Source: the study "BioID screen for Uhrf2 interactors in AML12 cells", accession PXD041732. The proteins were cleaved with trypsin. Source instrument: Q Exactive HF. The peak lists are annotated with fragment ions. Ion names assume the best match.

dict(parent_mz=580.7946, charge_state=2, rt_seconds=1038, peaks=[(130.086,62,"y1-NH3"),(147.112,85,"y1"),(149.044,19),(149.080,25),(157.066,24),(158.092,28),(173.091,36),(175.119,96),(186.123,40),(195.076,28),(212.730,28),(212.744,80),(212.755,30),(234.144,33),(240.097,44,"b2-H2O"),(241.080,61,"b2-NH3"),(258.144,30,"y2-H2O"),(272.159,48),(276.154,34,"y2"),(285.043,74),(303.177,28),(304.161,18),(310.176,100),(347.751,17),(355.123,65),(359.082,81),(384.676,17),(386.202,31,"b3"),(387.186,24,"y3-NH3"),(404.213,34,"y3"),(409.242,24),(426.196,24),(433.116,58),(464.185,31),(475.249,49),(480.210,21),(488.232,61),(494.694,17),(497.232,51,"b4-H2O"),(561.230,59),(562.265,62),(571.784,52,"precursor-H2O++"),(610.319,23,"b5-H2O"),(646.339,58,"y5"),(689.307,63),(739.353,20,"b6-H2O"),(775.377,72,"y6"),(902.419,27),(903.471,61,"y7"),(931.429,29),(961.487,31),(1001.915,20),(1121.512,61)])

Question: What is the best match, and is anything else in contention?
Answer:
1. EQKELEQEK [0.99]